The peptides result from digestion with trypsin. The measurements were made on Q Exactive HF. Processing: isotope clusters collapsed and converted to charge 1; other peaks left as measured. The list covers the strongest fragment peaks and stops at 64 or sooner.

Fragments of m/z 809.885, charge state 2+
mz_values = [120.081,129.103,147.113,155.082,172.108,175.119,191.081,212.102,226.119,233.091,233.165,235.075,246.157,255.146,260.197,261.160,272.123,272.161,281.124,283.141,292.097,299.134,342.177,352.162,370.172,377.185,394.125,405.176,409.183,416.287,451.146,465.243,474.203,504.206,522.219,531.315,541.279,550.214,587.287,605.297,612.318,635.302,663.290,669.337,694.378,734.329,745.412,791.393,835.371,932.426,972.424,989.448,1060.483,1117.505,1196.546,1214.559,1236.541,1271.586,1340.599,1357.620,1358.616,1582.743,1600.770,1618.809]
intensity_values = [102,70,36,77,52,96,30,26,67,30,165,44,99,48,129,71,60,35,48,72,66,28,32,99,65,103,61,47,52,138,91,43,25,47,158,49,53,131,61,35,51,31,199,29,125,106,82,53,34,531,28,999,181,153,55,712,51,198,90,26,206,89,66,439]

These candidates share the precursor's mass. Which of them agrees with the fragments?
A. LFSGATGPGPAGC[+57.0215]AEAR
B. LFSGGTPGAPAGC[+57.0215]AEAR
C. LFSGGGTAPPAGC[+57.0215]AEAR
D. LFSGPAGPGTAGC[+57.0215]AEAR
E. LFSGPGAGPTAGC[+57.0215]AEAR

E (LFSGPGAGPTAGC[+57.0215]AEAR). Matched b and y fragment ions: 8 for A, 8 for B, 8 for C, 11 for D and 13 for E.

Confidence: very strong
Matched peaks: F immonium = 120.08, internal GP = 155.08, y1 = 175.12, internal GPG = 212.10, internal PGA = 226.12, a2 = 233.17, y2 = 246.16, b2 = 261.16, internal AEA = 272.12, internal GPGA = 283.14, internal SGPG = 299.13, y8-H2O²⁺ = 409.18, b6-H2O = 541.28, b7-H2O = 612.32, y6 = 663.29, b8-H2O = 669.34, y7 = 734.33, y8 = 835.37, y9 = 932.43, y10-NH3 = 972.42, y10 = 989.45, y11 = 1060.48, y12 = 1117.51, y13-H2O = 1196.55, y13 = 1214.56, y14 = 1271.59, y15-H2O = 1340.60, y15 = 1358.62